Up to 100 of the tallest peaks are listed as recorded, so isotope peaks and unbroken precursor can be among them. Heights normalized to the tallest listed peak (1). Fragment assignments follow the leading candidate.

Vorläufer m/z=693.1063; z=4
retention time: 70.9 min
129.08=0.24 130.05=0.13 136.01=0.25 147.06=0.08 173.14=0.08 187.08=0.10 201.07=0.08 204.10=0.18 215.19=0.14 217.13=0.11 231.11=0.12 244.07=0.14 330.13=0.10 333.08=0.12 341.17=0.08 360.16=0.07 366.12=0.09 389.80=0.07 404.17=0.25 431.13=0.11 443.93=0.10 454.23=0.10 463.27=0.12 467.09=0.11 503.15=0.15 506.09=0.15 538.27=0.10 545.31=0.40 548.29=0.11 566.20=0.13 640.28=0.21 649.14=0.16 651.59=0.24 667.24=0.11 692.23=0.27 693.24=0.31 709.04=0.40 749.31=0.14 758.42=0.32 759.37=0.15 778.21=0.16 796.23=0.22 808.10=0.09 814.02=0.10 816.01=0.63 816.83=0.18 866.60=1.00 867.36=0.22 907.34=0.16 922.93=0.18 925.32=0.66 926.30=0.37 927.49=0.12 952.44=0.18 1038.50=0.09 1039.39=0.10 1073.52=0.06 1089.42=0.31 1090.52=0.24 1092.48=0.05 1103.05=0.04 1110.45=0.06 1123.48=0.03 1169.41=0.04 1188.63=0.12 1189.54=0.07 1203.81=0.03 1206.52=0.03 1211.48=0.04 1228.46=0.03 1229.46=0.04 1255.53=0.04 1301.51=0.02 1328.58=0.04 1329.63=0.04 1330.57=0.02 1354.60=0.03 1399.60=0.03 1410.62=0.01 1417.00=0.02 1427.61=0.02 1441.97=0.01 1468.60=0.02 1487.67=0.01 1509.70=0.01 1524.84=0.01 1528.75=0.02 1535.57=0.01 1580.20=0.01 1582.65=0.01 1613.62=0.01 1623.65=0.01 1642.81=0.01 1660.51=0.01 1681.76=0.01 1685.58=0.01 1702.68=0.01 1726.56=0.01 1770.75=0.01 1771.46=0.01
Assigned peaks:
  129.08 y1-H2O+
  147.06 y1+
  187.08 y2-NH3+
  201.07 a2+
  204.10 y2+
  333.08 y3+
  366.12 b3+
  404.17 y4+
  463.27 b8++
  467.09 b4+
  503.15 y5+
  506.09 y14+++
  545.31 y10++
  548.29 b5-H2O+
  566.20 b5+
  640.28 y6+
  651.59 y12++
  667.24 b6+
  709.04 y13++
  749.31 y14-H2O++
  758.42 y14++
  778.21 b7-H2O+
  796.23 b7+
  816.01 y15++
  866.60 y16++
  907.34 b8-H2O+
  922.93 y17++
  925.32 b8+
  926.30 b8+ isotope
  952.44 y9+
  1038.50 b9+
  1089.42 y10+
  1090.52 y10+ isotope
  1103.05 y20++
  1188.63 y11+
  1189.54 y11+ isotope
  1399.60 y13-NH3+
  1468.60 b13+
Likeliest peptide: VEHTVTEEITDVDLVHAQIHVAEGK
Probability correct: 99%
Calculated monoisotopic mass: 2768.3981 Da; Error: -0.7 ppm; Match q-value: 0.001; Cleavage: one end was not made by the enzyme; Residues whose order the peaks leave open: V1-H3, A17-I19

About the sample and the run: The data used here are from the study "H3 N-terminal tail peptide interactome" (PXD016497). Species: Xenopus laevis. Sample conditions: material: egg extract; extract: biotinylated H3.3 N-terminal tail peptide pull-down, streptavidin beads. The sample was digested using trypsin. MS2 spectra: HCD, acquired on Orbitrap Fusion. Expect fragment mass errors of up to 0.5 m/z.